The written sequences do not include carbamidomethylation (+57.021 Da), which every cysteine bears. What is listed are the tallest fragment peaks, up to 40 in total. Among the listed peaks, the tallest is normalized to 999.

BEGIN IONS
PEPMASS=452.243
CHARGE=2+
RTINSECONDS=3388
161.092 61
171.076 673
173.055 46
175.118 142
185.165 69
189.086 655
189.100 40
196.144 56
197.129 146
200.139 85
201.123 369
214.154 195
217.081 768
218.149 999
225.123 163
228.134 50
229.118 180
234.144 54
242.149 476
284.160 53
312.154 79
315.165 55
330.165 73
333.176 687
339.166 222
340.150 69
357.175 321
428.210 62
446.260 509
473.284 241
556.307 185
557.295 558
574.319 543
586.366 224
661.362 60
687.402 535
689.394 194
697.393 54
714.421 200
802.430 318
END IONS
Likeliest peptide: not identified
Neutral mass: 902.471 Da

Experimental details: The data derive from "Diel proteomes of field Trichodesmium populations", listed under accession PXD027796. Recorded for this sample: organism: Trichodesmium; material: colonies of mixed morphology; setting: open ocean surface, subtropical Atlantic; extract: SDS protein extract, tryptic digest. The protease here was trypsin. The measurements were made on Q Exactive HF.